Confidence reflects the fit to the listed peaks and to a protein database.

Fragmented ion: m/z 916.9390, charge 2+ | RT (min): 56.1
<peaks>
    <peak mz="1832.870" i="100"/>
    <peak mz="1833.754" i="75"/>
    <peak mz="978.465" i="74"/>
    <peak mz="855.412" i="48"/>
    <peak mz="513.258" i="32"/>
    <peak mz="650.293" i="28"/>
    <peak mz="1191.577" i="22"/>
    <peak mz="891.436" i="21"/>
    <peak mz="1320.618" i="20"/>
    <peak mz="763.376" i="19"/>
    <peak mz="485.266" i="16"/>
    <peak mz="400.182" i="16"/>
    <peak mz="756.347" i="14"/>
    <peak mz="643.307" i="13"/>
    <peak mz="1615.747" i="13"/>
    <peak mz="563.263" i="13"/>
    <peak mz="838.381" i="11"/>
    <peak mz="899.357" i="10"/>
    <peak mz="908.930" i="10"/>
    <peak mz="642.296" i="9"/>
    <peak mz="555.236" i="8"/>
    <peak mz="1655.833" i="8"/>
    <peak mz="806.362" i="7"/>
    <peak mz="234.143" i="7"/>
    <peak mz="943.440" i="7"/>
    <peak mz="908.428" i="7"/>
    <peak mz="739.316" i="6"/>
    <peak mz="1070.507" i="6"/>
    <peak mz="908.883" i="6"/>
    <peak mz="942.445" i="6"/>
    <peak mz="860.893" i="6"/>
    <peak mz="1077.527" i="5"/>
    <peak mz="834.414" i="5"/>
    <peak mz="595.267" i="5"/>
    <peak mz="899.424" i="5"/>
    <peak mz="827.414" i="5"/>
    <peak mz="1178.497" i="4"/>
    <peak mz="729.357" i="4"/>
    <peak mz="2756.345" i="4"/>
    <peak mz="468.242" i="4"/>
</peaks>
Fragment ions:
234.14,y2
400.18,b4
485.27,a5
513.26,b5
563.26,y5
650.29,y6
739.32,b7-NH3
756.35,b7
763.38,y7
827.41,a8
834.41,y8
838.38,b8-NH3
855.41,b8
891.44,y9
908.43,precursor-NH3 2+
908.93,precursor-NH3 2+ iso1
942.45,b9
978.47,y10
1070.51,b11
1077.53,y11
1191.58,y12
1320.62,y13
1832.87,precursor
Best candidate: AQAELENVSGALSEAESK
Posterior probability: 0.99
Mods: none; Molecular formula: C75H125N21O32; Explained intensity: 72%; Backbone bonds with an ion: 11 of 17; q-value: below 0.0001; From protein: Myosin heavy chain 14 (MYH14, A0AAA9S4Q7); Precursor neutral mass: 1831.863 Da; Order not fixed by the main ion series: A1-E4, E14-E16, S17-K18

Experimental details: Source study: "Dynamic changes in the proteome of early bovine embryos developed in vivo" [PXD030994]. Derived from Bos taurus. Sample conditions: strain: Holstein (donor dams); material: pooled embryos; setting: developed in vivo; time: 8-12 cell stage. The digesting enzyme was trypsin. Data acquired on timsTOF Pro.